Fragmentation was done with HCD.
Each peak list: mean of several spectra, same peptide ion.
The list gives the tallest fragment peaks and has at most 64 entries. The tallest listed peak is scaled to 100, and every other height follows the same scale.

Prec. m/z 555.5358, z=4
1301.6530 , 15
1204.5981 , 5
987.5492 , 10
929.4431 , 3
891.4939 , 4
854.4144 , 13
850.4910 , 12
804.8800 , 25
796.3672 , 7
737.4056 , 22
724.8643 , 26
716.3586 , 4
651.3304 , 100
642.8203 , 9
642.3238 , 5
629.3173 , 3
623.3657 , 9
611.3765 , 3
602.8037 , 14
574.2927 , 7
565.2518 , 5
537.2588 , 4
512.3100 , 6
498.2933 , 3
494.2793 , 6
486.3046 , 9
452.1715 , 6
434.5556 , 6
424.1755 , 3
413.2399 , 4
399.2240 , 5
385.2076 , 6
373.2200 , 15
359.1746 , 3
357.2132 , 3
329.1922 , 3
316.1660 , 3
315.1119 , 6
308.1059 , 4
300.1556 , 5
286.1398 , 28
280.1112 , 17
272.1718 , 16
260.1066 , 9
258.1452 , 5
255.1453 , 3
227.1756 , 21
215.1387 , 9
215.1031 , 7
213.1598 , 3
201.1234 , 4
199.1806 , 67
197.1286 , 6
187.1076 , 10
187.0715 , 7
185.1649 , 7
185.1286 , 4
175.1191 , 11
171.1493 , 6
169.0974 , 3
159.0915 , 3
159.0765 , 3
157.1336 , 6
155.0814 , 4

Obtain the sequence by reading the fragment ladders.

The precursor is at m/z 555.5358, its charge is 4+, and its neutral mass is 2218.114 Da.

Beginning at water plus a proton (19.018), read the y ions from the C-terminus:
y1 175.1191: +156.1013 = R
y2 272.1718: +97.0527 = P
y3 373.2200: +101.0482 = T
y4 486.3046: +113.0846 = L/I
y5 623.3657: +137.0611 = H
y6 737.4056: +114.0399 = N
y7 850.4910: +113.0854 = L/I
y8 987.5492: +137.0582 = H
y10 1204.5981: +217.0489 = a gap that fits C + N (order open)
y11 1301.6530: +97.0549 = P
Last y -> MH+ (whole peptide): 917.47 = a gap of unknown composition

b ions in order from the N-terminus, measured from a proton (1.007):
b2 227.1756: +226.1683 = possibly L/I + L/I
b(n) 413.2399: +186.0643 = a gap that fits W, or A + D, or E + G (order open)
b(n) 512.3100: +99.0701 = V
b(n) 611.3765: +99.0665 = V

Joining the ladders at b 611.3765 and y 1301.6530: 307.10 = a gap of unknown composition

Combined: {226.1683}{186.0643}VV{307.10}P{217.0489}HLNHLTPR. These steps give only the mass of each gap. Mass does not tell L from I, so L stands for either.

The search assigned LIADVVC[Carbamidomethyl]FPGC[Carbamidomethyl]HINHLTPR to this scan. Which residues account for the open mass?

226.1683: LI, 226.168 by calculation
186.0643: AD, 186.064 by calculation
307.10: C[Carbamidomethyl]F, 307.099 by calculation
217.0489: GC[Carbamidomethyl], 217.052 by calculation
Its calculated mass is 2218.114 Da, and the precursor gives 2218.114.

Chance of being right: 99%
Fragment annotation: {"155.0814": "int PG", "157.1336": "int IA-CO", "159.0765": "int AD-CO", "175.1191": "y1+", "185.1286": "int IA", "187.0715": "int AD", "187.1076": "int DV-CO", "197.1286": "int LT-H2O", "199.1806": "a2+", "215.1031": "int DV", "215.1387": "int LT", "227.1756": "b2+", "255.1453": "y2-NH3+", "260.1066": "int VC[Carbamidomethyl]", "272.1718": "y2+", "280.1112": "int C[Carbamidomethyl]F-CO", "286.1398": "int ADV", "300.1556": "int IAD", "308.1059": "int C[Carbamidomethyl]F", "315.1119": "int PGC[Carbamidomethyl]", "359.1746": "int VVC[Carbamidomethyl]", "373.2200": "y3+", "385.2076": "int ADVV", "399.2240": "int IADV", "413.2399": "b4+", "434.5556": "y11+++", "452.1715": "int PGC[Carbamidomethyl]H", "486.3046": "y4+", "494.2793": "y8++", "512.3100": "b5+", "565.2518": "int PGC[Carbamidomethyl]HI", "574.2927": "y9++", "602.8037": "y10++", "611.3765": "b6+", "623.3657": "y5+", "642.3238": "y11-H2O++", "642.8203": "y11-NH3++", "651.3304": "y11++", "716.3586": "y12-NH3++", "724.8643": "y12++", "737.4056": "y6+", "796.3672": "y13-NH3++", "804.8800": "y13++", "850.4910": "y7+", "854.4144": "y14++", "987.5492": "y8+", "1204.5981": "y10+", "1301.6530": "y11+"}